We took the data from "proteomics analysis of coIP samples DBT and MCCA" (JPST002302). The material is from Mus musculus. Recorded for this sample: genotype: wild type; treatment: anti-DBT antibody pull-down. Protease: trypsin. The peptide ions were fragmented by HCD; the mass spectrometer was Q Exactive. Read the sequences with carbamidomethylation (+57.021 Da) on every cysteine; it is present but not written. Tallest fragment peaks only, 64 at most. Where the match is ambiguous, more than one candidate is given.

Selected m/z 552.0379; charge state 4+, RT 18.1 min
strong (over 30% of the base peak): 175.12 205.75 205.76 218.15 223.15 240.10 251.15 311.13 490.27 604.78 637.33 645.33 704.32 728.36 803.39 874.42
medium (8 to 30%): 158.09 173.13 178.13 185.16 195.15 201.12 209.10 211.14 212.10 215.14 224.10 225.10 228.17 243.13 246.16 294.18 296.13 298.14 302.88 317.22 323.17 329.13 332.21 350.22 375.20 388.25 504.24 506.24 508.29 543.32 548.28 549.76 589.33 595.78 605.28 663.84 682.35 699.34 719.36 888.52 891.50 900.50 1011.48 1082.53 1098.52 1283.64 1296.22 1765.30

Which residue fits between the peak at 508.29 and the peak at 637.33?
The gap is 129.04, which matches glutamate (E), residue mass 129.04.

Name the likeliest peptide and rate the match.
HLVSAELEVRPAEEPCAVAK, probability 0.99

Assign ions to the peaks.
218.15 → y2+
317.22 → y3+
388.25 → y4+
548.28 → y5+
645.33 → y6+
323.17 → y6++
663.84 → y12++
728.36 → y13++
251.15 → b2+
350.22 → b3+
508.29 → b5+
637.33 → b6+
201.12 → y2-NH3+
719.36 → y13-H2O++
332.21 → b3-H2O+
223.15 → a2+
298.14 → int. PAE
329.13 → int. PCA

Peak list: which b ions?
b2, b3, b5 and b6.

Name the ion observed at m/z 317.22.
Ion y3+ is the peak at m/z 317.22: the last 3 residues (VAK), charge 1+.